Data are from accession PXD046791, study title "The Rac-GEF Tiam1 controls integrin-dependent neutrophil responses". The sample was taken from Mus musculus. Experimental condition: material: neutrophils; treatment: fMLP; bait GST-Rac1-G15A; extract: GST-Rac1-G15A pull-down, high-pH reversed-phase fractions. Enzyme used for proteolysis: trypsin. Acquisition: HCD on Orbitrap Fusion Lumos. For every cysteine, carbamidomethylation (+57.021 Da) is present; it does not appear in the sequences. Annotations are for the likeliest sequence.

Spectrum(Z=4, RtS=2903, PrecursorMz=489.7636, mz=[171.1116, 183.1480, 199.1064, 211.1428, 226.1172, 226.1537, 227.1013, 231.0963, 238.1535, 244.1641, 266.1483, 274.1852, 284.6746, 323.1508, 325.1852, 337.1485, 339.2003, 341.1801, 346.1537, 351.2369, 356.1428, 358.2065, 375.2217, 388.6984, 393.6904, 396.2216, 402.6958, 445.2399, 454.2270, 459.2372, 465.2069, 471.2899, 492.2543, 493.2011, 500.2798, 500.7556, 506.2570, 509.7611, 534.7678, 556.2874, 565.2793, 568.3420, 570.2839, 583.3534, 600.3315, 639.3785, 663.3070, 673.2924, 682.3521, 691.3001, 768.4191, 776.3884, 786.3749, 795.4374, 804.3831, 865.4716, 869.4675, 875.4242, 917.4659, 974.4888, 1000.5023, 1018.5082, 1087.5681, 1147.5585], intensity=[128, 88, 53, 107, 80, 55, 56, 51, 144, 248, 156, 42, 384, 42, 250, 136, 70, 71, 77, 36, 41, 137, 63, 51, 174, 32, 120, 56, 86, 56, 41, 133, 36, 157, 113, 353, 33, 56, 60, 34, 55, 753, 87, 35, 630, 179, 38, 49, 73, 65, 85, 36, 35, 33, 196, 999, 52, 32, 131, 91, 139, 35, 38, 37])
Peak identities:
y2 +PK: 244.1641
y3 +N: 358.2065
y4 +L: 471.2899
y5 +P: 568.3420
y5^2: 284.6746
y6 +A: 639.3785
y7 +E: 768.4191
y8 +T: 869.4675
b2 +VA: 171.1116
b6: 663.3070
b9 +PTL: 974.4888
b10 +L: 1087.5681
y2-H2O: 226.1537
y3-NH3: 341.1801
b6-H2O^2: 323.1508
internal PLN: 325.1852
internal PEE: 356.1428
internal APLN: 396.2216
internal EHPT: 465.2069
internal PEEH: 493.2011
internal PEEHPT: 691.3001
Ranked matches:
#1 VAPEEHPTLLTEAPLNPK 0.99
Modified residues: none | Error: -5.7 ppm | Explained intensity: 38% | Bonds covered: 10 of 17 | Measured neutral mass: 1955.025 Da